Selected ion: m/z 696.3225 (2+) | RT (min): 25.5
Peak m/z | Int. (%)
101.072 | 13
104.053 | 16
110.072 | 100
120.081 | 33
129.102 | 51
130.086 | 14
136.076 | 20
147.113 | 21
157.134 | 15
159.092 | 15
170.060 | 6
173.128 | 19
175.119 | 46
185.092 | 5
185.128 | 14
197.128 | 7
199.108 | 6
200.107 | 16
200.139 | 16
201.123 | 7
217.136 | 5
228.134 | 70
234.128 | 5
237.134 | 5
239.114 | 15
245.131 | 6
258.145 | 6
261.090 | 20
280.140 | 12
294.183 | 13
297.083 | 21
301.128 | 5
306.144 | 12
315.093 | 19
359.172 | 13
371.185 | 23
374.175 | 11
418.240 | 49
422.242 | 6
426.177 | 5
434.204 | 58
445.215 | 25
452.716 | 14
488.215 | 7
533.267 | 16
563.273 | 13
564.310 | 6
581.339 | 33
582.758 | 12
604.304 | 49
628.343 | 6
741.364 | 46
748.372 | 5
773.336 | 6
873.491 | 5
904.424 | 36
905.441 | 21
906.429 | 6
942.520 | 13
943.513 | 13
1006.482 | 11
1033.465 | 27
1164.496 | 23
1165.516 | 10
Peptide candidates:
* (+43.01)-AIMEYHADAATR 99%
Modifications: carbamylation on the N-terminus | Precursor error: +0.4 ppm | Intensity explained: 52% | Backbone bonds with an ion: 8 of 11 | Organism: Homo sapiens | Precursor neutral mass: 1390.630 Da
Marked peaks:
| m/z | ion |
|---|---|
| 175.12 | y1 |
| 418.24 | y4 |
| 533.27 | y5 |
| 604.30 | y6 |
| 741.36 | y7 |
| 371.19 | y7^2 |
| 904.42 | y8 |
| 452.72 | y8^2 |
| 1033.47 | y9 |
| 1164.50 | y10 |
| 582.76 | y10^2 |
| 228.13 | b2 |
| 359.17 | b3 |
| 488.22 | b4 |
| 200.14 | a2 |
| 217.14 | IM-28 internal |
| 245.13 | IM internal |
| 261.09 | ME internal |
| 301.13 | YH internal |
| 374.18 | IME internal |
| 104.05 | M immonium |
| 110.07 | H immonium |
| 136.08 | Y immonium |

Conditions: The origin of the sample is Homo sapiens. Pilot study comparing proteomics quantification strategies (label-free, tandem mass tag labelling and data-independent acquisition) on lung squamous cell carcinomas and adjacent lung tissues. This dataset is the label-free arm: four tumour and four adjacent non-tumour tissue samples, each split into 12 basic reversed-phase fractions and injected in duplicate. Conditions of this sample: material: lung tissue; clinical group: adjacent non-tumor lung; method: label-free LC-MS/MS, Q Exactive, basic reversed-phase fractionation; fraction: bRPLC fraction 06. Proteins were digested with trypsin. Fragmentation used: HCD.